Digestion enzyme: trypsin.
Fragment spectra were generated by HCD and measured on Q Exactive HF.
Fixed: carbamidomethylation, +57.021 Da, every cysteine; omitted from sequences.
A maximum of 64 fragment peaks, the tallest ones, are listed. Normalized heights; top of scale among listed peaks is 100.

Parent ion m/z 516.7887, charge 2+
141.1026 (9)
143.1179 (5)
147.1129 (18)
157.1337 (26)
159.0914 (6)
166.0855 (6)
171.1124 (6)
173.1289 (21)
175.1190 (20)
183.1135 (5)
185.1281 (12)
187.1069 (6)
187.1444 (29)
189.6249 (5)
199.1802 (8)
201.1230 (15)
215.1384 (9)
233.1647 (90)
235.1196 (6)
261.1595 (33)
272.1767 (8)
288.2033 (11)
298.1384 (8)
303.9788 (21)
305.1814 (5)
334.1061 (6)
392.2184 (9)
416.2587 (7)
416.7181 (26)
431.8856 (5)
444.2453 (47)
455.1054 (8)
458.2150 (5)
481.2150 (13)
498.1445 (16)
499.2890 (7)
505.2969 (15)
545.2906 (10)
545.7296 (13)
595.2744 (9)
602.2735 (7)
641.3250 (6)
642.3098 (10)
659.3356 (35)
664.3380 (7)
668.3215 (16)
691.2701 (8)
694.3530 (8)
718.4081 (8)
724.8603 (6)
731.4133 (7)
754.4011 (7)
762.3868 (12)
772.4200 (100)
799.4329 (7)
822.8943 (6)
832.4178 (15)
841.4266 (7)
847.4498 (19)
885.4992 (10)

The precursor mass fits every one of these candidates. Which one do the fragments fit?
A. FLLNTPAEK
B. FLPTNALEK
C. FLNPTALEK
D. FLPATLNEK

A fits best. b and y ions matched: 7 for A, 4 for B, 4 for C and 4 for D.

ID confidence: very strong
Assignments: 772.4200: y7+ | 233.1647: a2+ | 444.2453: y4+ | 659.3356: y6+ | 261.1595: b2+ | 147.1129: y1+ | 642.3098: y6-NH3+ | 885.4992: y8+ | 545.2906: y5+ | 298.1384: int PAE | 641.3250: y6-H2O+